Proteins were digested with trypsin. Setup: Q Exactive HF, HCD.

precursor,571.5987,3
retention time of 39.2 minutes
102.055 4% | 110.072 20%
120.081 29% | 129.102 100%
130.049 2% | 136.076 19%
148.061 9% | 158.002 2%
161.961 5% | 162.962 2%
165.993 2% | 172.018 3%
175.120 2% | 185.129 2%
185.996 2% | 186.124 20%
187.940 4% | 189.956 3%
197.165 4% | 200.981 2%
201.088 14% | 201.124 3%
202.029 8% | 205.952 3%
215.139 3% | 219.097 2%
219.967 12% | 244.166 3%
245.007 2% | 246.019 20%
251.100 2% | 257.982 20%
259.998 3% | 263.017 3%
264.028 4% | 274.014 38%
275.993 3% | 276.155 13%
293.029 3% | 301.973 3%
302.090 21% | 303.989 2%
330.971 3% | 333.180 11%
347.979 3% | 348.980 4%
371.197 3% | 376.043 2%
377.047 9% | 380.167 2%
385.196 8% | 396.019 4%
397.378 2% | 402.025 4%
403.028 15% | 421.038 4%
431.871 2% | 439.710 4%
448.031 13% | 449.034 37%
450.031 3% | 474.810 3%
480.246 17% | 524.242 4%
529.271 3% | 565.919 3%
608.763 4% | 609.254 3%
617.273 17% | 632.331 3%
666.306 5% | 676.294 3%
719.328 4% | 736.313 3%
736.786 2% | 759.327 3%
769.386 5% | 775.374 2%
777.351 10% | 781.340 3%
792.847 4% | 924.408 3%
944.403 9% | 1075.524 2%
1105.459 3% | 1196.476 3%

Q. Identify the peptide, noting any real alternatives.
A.
#1 KLESSSHYN[Deamidated]ADFGKE [0.99]

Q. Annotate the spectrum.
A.
| m/z | ion |
|---|---|
| 102.06 | imm E |
| 110.07 | imm H |
| 120.08 | imm F |
| 130.05 | y1-H2O |
| 136.08 | imm Y |
| 148.06 | y1 |
| 276.16 | y2 |
| 333.18 | y3 |
| 385.20 | b7^2+ |
| 480.25 | y4 |
| 524.24 | b9^2+ |
| 565.92 | p-NH3^3+ |
| 608.76 | b11-NH3^2+ |
| 617.27 | b11^2+ |
| 632.33 | b6 |
| 666.31 | y6 |
| 719.33 | b13^2+ |
| 736.31 | y13^2+ |
| 769.39 | b7 |
| 781.34 | y7 |
| 792.85 | y14^2+ |
| 944.40 | y8 |

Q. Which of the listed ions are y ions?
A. y1, y2, y3, y4, y6, y7, y8, y13 and y14.

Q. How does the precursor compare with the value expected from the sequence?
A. A theoretical m/z of 571.5969 puts the error at +3.1 ppm.

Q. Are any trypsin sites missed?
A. 2, namely after K1 and K14.

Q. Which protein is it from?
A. 26S proteasome regulatory subunit 10B homolog A (RPT4A, Q9SEI3), residues 385 to 399; number of other genes with the same peptide: 4.